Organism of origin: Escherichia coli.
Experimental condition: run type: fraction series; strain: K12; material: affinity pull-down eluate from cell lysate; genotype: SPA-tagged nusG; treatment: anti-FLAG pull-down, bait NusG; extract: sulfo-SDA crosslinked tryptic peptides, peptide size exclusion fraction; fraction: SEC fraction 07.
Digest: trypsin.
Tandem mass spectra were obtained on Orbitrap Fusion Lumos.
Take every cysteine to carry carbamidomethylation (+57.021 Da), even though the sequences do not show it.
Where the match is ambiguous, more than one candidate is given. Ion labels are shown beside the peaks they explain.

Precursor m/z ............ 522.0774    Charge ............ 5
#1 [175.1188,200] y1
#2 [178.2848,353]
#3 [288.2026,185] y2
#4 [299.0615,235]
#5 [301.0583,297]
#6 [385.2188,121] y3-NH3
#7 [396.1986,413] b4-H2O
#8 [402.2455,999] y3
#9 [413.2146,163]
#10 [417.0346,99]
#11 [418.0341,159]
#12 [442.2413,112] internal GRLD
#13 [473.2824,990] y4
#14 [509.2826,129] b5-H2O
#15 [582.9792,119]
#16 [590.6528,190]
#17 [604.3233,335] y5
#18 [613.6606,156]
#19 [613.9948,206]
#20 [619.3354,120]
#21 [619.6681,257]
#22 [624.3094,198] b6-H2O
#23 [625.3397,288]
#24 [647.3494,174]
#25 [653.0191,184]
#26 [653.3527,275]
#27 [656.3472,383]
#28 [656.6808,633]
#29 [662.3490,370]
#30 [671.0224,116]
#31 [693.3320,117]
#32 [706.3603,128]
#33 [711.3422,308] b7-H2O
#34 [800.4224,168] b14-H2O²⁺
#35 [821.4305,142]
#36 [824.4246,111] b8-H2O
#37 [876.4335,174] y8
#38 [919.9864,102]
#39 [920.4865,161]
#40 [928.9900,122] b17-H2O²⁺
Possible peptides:
1. EAGRLDSLQLLHFHLGSQMANIR	fairly confident, 90%
Mods: none
Chemical formula: C113H184N36O33S
Calculated monoisotopic mass: 2605.3547 Da
Error: -1.6 ppm
Bonds covered: 6 of 22
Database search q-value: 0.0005
Protein: Biosynthetic arginine decarboxylase (speA, Q8XCX9)
Precursor neutral mass: 2605.351 Da
Order taken from the database: E1-L15, G16-Q18